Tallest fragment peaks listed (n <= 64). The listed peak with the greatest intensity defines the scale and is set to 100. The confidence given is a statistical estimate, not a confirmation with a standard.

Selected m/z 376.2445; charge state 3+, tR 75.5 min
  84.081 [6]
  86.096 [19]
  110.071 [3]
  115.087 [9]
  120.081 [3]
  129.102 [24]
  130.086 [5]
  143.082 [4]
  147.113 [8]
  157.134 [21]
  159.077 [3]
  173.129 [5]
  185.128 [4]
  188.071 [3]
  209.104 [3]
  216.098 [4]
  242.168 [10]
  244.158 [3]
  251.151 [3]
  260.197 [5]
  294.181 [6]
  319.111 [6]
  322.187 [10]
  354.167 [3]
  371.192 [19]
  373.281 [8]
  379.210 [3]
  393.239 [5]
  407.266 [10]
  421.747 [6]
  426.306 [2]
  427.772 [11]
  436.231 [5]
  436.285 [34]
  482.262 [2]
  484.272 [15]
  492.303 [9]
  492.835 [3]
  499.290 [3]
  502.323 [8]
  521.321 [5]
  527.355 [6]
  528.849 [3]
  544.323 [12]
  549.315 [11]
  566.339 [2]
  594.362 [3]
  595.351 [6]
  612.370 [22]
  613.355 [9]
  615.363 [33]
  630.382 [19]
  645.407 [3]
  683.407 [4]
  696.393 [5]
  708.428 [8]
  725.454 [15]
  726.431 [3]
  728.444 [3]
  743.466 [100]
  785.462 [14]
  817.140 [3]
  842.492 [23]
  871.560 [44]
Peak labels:
| m/z | ion |
|---|---|
| 147.113 | y1 +K |
| 260.197 | y2 +L |
| 373.281 | y3 +L |
| 502.323 | y4 +E |
| 630.382 | y5 +Q |
| 743.466 | y6 +L |
| 871.560 | y7 +K |
| 436.285 | y7^2 |
| 143.082 | b2 +AA |
| 129.102 | y1-H2O |
| 130.086 | y1-NH3 |
| 612.370 | y5-H2O |
| 613.355 | y5-NH3 |
| 725.454 | y6-H2O |
| 427.772 | y7-NH3^2 |
| 115.087 | a2 |
| 157.134 | internal-AI-CO |
| 185.128 | internal-AI |
| 371.192 | internal-LQE |
| 426.306 | internal-AIKL |
| 499.290 | internal-KLQE |
| 84.081 | immonium K-NH3 |
| 86.096 | immonium L/I |
Top hit: AAIKLQELLK (0.99)
Chemical formula: C52H95N13O14 | Calculated monoisotopic mass: 1125.7121 Da | Precursor mass error: -0.4 ppm | Share of listed intensity explained: 60% | Source protein: Ribosome-binding protein 1 (Rrbp1, Q99PL5)

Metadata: The material is from Mus musculus. The enzyme used for digestion was trypsin. Measured on Q Exactive.